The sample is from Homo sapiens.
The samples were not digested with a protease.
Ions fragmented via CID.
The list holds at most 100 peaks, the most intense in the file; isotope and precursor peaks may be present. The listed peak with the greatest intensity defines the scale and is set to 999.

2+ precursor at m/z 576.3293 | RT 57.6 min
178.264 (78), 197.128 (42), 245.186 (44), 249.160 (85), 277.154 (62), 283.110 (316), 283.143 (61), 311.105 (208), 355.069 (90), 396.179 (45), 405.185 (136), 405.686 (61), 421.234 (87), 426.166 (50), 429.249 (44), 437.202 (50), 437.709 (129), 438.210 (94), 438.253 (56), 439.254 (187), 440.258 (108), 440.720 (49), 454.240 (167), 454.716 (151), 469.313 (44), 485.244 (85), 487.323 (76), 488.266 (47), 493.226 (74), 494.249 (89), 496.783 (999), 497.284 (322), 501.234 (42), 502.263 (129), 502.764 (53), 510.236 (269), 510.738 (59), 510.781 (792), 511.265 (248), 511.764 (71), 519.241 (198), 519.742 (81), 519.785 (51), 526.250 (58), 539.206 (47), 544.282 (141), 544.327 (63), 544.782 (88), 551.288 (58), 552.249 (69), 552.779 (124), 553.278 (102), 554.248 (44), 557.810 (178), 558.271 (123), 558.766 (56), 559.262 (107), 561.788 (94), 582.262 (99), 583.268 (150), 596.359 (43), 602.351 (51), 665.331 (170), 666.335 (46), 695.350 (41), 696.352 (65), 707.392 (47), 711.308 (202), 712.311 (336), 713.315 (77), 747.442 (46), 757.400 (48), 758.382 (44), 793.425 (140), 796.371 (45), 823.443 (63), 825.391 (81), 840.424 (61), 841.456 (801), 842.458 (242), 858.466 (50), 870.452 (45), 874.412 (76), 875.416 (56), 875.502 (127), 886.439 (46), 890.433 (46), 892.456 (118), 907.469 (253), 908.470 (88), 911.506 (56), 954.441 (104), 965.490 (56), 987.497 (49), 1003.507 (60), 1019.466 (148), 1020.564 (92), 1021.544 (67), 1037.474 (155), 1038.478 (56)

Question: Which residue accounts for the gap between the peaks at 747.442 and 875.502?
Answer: Difference 128.060, in line with glutamine (Q) (residue mass 128.059).

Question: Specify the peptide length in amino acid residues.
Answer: It contains 9 residues.

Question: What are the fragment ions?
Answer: b8(2+) = 510.78; b7 = 907.47; b5 = 665.33; b7(2+) = 454.24; b6 = 793.43; b8-NH3(2+) = 502.26; y7 = 875.50; b7+i = 908.47; a2 = 249.16; y4 = 487.32; b4 = 552.25; y8-NH3 = 1021.54; parent-CH4SO(2+) = 544.33; b2 = 277.15; y7(2+) = 438.25; b8-NH3(2+)+i = 502.76; y8(2+) = 519.79; y7-NH3 = 858.47; y6 = 747.44; b5+i = 666.34; y2 = 245.19; y4-H2O = 469.31

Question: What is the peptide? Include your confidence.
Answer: IYQM(ox)LKNLL (confidence 0.99)

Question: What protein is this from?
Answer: Ubiquitin conjugation factor E4 A (UBE4A, Q14139), residues 381 to 389.

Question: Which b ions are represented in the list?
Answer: b2, b4, b5, b6, b7 and b8.

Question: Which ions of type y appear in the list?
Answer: y2, y4, y6, y7 and y8.